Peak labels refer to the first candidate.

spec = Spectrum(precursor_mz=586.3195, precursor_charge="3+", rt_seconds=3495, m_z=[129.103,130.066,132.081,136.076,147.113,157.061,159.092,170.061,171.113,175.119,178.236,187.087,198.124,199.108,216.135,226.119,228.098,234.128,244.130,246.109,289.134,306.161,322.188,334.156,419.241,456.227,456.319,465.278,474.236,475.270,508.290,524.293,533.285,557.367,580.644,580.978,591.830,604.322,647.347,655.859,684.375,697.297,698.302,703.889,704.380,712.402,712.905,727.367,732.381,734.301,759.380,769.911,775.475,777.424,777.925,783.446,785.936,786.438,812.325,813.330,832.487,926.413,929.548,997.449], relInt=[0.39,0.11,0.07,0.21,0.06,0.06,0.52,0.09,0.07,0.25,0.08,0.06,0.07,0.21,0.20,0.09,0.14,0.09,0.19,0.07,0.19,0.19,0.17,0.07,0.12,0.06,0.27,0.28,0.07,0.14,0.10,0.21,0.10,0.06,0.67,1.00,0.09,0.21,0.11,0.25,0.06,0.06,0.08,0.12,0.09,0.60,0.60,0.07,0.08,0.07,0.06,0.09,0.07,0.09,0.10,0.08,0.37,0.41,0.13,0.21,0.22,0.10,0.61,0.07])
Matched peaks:
175.119: y1
508.290: y4
591.830: y9^2
655.859: y10^2
712.402: y11^2
475.270: y11^3
785.936: y12^2
524.293: y12^3
334.156: b2
647.347: y10-NH3^2
703.889: y11-NH3^2
777.424: y12-NH3^2
306.161: a2
419.241: a3
580.644: p-NH3^3
136.076: immonium Y
159.092: immonium W
580.978: p-NH3^3 13C
712.905: y11^2 13C
777.925: y12-NH3^2 13C
786.438: y12^2 13C
Best candidate: WFLQH[Carbamidomethyl]RPQVGYIR (65%); or another sequence or form (35%)

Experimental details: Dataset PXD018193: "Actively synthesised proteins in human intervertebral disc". Species of origin: Homo sapiens. Conditions of this sample: material: nucleus pulposus; treatment: ex vivo explant culture with heavy arginine and lysine in hypoxia (1% oxygen); time: 7 days; medium: arginine- and lysine-free alpha-MEM with 10% dialysed FBS, Arg6 and Lys4. Peptides were generated by digestion with trypsin. Instrument = Orbitrap Fusion Lumos; fragmentation = HCD.